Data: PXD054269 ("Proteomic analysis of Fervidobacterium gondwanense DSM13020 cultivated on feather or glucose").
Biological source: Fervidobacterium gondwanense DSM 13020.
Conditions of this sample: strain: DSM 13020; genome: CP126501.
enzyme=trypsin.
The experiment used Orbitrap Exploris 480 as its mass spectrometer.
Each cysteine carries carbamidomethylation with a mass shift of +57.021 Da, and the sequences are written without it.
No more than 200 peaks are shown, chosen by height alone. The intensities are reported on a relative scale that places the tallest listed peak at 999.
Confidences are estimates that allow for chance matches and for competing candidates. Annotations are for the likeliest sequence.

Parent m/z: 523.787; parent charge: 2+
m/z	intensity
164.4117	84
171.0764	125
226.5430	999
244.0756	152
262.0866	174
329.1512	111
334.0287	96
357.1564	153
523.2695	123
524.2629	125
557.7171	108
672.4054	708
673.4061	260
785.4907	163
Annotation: 244.0756 -> b2-H2O+, 262.0866 -> b2+, 357.1564 -> b3-H2O+, 672.4054 -> y6+, 673.4061 -> y6+ isotope, 785.4907 -> y7+
Putative peptide: CTLPLTSVR
ID confidence: 0.90
Other possibilities: none
Mods: only the fixed ones
Elemental formula: C44H79N13O14S
Monoisotopic mass: 1045.5590 Da
Share of listed intensity explained: 48%
Bonds covered: 2 of 8
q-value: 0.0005
Protein match: Acetate CoA/acetoacetate CoA-transferase beta subunit (SAMN02745226_01372, A0A1M7SZ29)
Location: 158-166
Species: Fervidobacterium gondwanense
Observed mass: 1045.559 Da
Residues whose order the peaks leave open: C1-T2, P4-R9